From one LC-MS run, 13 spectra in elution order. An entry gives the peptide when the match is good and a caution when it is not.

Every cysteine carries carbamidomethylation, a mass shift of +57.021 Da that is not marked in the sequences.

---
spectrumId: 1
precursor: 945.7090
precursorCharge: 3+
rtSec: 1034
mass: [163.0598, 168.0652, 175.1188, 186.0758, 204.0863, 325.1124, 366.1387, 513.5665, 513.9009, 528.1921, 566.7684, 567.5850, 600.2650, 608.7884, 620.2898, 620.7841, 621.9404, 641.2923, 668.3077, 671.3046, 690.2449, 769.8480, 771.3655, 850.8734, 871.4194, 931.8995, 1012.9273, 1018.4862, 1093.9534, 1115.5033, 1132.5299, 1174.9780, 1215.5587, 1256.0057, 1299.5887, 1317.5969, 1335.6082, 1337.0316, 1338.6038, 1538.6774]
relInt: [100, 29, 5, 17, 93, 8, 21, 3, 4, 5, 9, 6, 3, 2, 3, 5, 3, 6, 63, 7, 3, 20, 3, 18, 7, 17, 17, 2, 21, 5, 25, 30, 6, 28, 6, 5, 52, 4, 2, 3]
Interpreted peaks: 168.0652 HexNAc-2H2O oxonium; 175.1188 y1; 186.0758 HexNAc-H2O oxonium; 204.0863 HexNAc oxonium; 366.1387 HexHexNAc oxonium; 513.5665 Y2+++; 513.9009 Y2+++ isotope; 528.1921 Hex2HexNAc oxonium; 566.7684 Y0++; 567.5850 Y3+++; 600.2650 y4; 668.3077 Y1++; 671.3046 y5; 769.8480 Y2++; 850.8734 Y3++; 871.4194 y7; 931.8995 Y4++; 1012.9273 Y5++; 1018.4862 y8; 1132.5299 Y0; 1335.6082 Y1; 1538.6774 Y2
Interpretation: N(HexNAc2Hex8)FTVACQHR - 90%
Theoretical neutral mass: 2834.1057 Da
Explained intensity: 64%

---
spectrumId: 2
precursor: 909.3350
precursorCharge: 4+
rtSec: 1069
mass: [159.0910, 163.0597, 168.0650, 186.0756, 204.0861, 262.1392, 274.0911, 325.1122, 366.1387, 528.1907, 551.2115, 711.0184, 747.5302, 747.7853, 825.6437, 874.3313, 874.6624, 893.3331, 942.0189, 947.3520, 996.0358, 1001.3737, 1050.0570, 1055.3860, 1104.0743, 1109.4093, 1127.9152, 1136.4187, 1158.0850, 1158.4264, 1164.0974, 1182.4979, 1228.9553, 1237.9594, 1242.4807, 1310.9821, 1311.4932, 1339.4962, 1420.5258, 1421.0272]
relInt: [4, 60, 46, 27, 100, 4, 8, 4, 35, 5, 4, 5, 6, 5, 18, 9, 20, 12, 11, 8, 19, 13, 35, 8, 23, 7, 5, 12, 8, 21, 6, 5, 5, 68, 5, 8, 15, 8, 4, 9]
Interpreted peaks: no assignments
Interpretation: unidentified

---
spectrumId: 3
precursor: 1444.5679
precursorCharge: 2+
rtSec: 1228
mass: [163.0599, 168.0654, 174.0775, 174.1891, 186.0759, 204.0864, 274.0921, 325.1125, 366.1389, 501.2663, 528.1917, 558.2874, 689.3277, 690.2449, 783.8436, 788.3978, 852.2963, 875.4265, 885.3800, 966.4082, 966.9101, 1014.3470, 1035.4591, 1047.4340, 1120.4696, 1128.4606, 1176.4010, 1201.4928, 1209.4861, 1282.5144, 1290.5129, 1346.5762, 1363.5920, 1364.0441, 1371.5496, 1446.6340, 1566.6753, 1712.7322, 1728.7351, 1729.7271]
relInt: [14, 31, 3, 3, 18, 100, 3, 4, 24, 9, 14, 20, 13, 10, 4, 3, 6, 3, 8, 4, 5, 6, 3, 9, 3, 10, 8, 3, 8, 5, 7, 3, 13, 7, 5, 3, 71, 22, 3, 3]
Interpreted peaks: 168.0654 HexNAc-2H2O oxonium; 186.0759 HexNAc-H2O oxonium; 204.0864 HexNAc oxonium; 366.1389 HexHexNAc oxonium; 501.2663 y4; 528.1917 Hex2HexNAc oxonium; 558.2874 y5; 689.3277 y6; 783.8436 Y1++; 788.3978 y7; 875.4265 y8; 885.3800 Y2++; 966.4082 Y3++; 966.9101 Y3++ isotope; 1035.4591 y9; 1047.4340 Y4++; 1128.4606 Y5++; 1363.5920 Y0; 1566.6753 Y1; 1712.7322 Y1+Fuc
Interpretation: DVNCSVMGPQEK carrying about 1525 Da of N-glycan of unsettled composition - 90%

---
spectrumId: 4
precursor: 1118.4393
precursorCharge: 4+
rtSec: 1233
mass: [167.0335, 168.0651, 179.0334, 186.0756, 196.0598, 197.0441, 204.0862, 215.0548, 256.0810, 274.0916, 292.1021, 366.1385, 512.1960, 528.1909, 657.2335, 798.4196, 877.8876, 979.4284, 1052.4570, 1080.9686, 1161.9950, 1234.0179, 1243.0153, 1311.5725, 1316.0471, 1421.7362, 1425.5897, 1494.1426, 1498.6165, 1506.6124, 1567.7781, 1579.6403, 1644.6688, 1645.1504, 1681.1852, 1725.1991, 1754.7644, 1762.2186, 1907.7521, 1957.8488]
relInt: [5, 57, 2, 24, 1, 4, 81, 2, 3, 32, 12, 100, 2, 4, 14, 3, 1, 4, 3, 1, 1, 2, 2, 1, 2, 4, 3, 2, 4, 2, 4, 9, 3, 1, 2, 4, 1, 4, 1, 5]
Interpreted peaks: no assignments
Interpretation: unidentified

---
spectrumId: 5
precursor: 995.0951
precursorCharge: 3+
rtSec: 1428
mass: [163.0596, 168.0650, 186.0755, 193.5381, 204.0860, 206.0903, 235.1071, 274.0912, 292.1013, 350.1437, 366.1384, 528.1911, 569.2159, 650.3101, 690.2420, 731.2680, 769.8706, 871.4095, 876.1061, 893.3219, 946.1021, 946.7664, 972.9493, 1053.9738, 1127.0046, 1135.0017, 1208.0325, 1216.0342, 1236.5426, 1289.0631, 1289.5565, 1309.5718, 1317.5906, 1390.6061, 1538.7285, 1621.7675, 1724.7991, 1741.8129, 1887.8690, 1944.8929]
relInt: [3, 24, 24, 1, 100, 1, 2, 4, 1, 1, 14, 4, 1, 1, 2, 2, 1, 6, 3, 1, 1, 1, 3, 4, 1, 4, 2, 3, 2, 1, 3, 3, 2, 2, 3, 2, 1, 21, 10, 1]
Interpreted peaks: no assignments
Interpretation: not identified

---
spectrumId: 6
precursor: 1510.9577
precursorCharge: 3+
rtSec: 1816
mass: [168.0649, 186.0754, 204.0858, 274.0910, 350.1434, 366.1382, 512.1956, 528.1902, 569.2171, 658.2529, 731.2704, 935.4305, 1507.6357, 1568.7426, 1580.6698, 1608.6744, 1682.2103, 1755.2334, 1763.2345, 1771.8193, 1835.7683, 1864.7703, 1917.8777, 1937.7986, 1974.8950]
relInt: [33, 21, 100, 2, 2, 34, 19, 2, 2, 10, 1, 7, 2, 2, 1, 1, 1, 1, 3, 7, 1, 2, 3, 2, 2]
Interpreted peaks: no assignments
Interpretation: no confident match

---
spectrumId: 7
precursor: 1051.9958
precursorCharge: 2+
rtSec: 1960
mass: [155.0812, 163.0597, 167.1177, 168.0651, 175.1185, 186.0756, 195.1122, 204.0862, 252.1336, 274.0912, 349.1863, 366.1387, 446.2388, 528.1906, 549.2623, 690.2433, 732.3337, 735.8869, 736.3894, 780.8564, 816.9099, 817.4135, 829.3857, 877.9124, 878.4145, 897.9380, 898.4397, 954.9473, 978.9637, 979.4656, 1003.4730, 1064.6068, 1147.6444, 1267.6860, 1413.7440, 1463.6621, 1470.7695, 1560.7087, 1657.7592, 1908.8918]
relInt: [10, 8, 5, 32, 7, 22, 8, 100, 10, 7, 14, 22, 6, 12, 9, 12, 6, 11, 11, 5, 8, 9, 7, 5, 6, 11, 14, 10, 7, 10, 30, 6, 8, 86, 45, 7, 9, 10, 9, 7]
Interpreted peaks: no assignments
Interpretation: no peptide assigned

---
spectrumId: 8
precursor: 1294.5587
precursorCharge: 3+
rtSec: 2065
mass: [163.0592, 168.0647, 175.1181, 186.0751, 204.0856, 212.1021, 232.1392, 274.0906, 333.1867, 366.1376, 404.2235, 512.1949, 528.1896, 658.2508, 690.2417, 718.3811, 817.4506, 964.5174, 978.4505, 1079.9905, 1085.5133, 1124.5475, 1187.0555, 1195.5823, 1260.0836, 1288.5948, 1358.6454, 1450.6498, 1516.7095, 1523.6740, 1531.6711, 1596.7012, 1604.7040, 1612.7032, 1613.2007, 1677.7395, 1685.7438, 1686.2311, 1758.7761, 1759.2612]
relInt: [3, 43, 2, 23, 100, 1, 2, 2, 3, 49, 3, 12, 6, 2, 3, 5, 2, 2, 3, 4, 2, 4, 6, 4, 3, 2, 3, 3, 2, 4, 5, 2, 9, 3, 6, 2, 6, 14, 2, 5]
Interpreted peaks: 168.0647 HexNAc-2H2O oxonium; 175.1181 y1; 186.0751 HexNAc-H2O oxonium; 204.0856 HexNAc oxonium; 212.1021 int PN; 232.1392 y2; 333.1867 y3; 366.1376 HexHexNAc oxonium; 404.2235 y4; 512.1949 HexHexNAcFuc oxonium; 528.1896 Hex2HexNAc oxonium; 718.3811 y7; 817.4506 y8; 964.5174 y9; 978.4505 y18++; 1085.5133 Y0++; 1124.5475 y10; 1187.0555 Y1++; 1195.5823 y11; 1260.0836 Y1+Fuc++; 1288.5948 Y2++; 1358.6454 y12; 1450.6498 Y4++; 1516.7095 y14; 1531.6711 Y5++
Interpretation: ITPNNNGTYACFVSNLATGR, glycosylated (about 1712 Da of glycan, composition uncertain) - 90%

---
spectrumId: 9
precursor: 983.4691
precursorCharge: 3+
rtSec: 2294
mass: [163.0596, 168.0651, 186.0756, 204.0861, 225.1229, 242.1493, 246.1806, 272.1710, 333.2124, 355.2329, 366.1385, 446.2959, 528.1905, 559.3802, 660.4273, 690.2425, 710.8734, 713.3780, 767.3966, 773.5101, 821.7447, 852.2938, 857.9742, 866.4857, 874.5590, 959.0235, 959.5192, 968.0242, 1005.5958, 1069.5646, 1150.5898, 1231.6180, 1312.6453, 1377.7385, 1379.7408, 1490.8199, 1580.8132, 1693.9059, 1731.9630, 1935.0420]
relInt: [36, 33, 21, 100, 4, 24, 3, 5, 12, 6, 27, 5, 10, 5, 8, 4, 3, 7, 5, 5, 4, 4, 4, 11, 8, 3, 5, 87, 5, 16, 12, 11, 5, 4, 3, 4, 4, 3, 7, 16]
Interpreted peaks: 168.0651 HexNAc-2H2O oxonium; 186.0756 HexNAc-H2O oxonium; 204.0861 HexNAc oxonium; 225.1229 b2-NH3; 242.1493 b2; 246.1806 y2; 333.2124 y3; 355.2329 b3; 366.1385 HexHexNAc oxonium; 446.2959 y4; 528.1905 Hex2HexNAc oxonium; 559.3802 y5; 660.4273 y6; 713.3780 Y2+++; 767.3966 Y3+++; 773.5101 y7; 866.4857 Y0++; 874.5590 y8; 968.0242 Y1++; 1005.5958 y9; 1069.5646 Y2++; 1150.5898 Y3++; 1231.6180 Y4++; 1312.6453 Y5++; 1377.7385 y13; 1490.8199 y14; 1731.9630 Y0; 1935.0420 Y1
Interpretation: LQLSNGN(HexNAc2Hex5)MTLTLLSVK - 90%
Theoretical neutral mass: 2947.3829 Da
Explained intensity: 85%

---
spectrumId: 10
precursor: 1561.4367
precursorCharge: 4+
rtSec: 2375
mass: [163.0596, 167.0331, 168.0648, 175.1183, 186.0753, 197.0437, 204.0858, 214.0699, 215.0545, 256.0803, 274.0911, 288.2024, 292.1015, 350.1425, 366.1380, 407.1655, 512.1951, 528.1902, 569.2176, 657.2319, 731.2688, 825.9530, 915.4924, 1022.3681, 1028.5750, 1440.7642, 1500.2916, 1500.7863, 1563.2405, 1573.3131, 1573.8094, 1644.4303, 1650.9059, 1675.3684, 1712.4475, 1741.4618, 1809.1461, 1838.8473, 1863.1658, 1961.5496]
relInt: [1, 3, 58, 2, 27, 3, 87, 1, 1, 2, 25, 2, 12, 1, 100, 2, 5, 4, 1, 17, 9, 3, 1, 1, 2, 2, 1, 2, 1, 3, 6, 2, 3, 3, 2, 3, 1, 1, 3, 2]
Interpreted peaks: 168.0648 HexNAc-2H2O oxonium; 175.1183 y1; 186.0753 HexNAc-H2O oxonium; 204.0858 HexNAc oxonium; 274.0911 NeuAc-H2O oxonium; 288.2024 y2; 292.1015 NeuAc oxonium; 366.1380 HexHexNAc oxonium; 512.1951 HexHexNAcFuc oxonium; 528.1902 Hex2HexNAc oxonium; 657.2319 HexHexNAcNeuAc oxonium; 825.9530 y15++; 915.4924 y8; 1028.5750 y9; 1500.2916 Y1++; 1500.7863 Y1++ isotope; 1573.3131 Y1+Fuc++; 1573.8094 Y1+Fuc++ isotope; 1650.9059 y15
Interpretation: RSNYTPITNVPPEVTVLTNSPVELR, glycosylated (about 3446 Da of glycan, composition uncertain) - 90%

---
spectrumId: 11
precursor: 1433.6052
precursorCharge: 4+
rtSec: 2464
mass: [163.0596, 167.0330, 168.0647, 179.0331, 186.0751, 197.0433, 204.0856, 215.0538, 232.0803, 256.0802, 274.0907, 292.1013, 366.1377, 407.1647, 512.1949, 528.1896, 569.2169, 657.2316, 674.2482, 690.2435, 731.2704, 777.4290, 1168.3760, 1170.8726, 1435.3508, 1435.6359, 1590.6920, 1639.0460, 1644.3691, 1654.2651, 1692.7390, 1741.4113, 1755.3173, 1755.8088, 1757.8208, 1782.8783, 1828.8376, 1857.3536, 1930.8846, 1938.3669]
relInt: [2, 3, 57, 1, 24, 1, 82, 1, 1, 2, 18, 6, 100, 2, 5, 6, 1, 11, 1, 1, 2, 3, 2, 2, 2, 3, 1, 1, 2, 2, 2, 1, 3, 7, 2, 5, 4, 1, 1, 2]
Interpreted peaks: no assignments
Interpretation: no peptide assigned

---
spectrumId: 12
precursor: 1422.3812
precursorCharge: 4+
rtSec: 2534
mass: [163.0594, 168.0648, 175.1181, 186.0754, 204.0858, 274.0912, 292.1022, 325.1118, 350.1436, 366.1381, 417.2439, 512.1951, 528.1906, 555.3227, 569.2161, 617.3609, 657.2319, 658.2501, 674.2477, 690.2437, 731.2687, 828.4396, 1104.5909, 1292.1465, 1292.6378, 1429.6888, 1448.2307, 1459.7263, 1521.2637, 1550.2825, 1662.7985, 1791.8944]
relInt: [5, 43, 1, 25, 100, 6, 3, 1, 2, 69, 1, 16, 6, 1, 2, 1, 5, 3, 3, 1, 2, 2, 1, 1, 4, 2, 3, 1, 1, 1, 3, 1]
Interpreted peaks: no assignments
Interpretation: unknown

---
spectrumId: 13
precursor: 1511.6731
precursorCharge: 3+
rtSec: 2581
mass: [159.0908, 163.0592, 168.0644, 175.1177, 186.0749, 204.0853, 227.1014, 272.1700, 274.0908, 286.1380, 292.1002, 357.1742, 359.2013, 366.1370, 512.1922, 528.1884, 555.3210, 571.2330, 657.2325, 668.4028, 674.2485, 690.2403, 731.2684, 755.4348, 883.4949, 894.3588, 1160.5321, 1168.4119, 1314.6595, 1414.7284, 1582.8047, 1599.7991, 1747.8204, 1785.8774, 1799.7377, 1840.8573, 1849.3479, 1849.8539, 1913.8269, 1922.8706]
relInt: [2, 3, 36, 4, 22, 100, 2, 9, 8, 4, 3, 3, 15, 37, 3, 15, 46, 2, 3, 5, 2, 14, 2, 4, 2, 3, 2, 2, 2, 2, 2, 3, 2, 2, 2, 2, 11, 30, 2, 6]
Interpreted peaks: 159.0908 Imm-W; 168.0644 HexNAc-2H2O oxonium; 175.1177 y1; 186.0749 HexNAc-H2O oxonium; 204.0853 HexNAc oxonium; 227.1014 int EP; 272.1700 y2; 286.1380 b3; 357.1742 b4; 359.2013 y3; 366.1370 HexHexNAc oxonium; 512.1922 HexHexNAcFuc oxonium; 528.1884 Hex2HexNAc oxonium; 555.3210 y5; 571.2330 int PETQD; 668.4028 y6; 755.4348 y7; 883.4949 y8; 894.3588 b8; 1582.8047 y13; 1747.8204 Y0++; 1799.7377 b16; 1849.3479 Y1++; 1849.8539 Y1++ isotope
Interpretation: DAVAFTCEPETQDATYLWWVNNQSLPVSPR with an N-glycan of about 1038 Da, composition not settled - 90%

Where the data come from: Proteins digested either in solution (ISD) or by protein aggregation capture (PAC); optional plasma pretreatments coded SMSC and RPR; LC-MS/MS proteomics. Enzyme used for proteolysis: trypsin. Fragmentation by HCD.